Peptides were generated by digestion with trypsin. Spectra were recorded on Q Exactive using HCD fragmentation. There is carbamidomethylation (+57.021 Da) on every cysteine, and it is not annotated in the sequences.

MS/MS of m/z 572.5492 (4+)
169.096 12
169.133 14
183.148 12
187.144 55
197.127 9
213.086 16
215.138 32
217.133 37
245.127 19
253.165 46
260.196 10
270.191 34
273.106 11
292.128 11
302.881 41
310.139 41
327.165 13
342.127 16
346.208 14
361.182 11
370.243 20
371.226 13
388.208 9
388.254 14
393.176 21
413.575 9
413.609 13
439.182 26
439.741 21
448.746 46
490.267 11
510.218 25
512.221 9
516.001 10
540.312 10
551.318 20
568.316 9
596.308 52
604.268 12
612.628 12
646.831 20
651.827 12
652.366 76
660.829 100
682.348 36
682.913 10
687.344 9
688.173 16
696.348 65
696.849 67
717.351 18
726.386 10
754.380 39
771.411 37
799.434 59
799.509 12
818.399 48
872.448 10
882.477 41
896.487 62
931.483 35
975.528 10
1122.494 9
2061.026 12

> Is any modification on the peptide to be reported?
No modifications to list.

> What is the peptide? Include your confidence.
{"LRPGSGGEKPPDEAPFTYQLK": "very strong, 99%"}

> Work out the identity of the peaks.
660.829 = b(13)++, 652.366 = y(5), 696.849 = b(14)++ isotope, 696.348 = b(14)++, 896.487 = y(7), 799.434 = y(6), 596.308 = b(12)++, 448.746 = y(7)++, 253.165 = b(2)-NH3, 310.139 = int PPD, 882.477 = b(9), 754.380 = b(8), 217.133 = int PF-CO, 270.191 = b(2), 439.182 = int PPDE, 510.218 = int PPDEA, 393.176 = int TYQ, 439.741 = y(7)-H2O++, 551.318 = y(4), 370.243 = y(3)-H2O, 245.127 = int PF, 342.127 = int PDE, 213.086 = int PD, 388.254 = y(3), 371.226 = y(3)-NH3, 651.827 = b(13)-H2O++, 169.096 = int AP, 292.128 = int YQ, 490.267 = b(10)++, 260.196 = y(2), 726.386 = a(8), 687.344 = b(14)-H2O++, 568.316 = b(6)

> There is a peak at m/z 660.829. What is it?
Peak at m/z 660.829, assigned b(13)++: the first 13 residues (LRPGSGGEKPPDE), charge 2+.

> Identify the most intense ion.
m/z 660.829 is labelled b(13)++, which refers to the first 13 residues (LRPGSGGEKPPDE), charge 2+.

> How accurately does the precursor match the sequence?
Theoretical m/z 572.5484; mass error +1.4 ppm.

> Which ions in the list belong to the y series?
y2, y3, y4, y5, y6 and y7.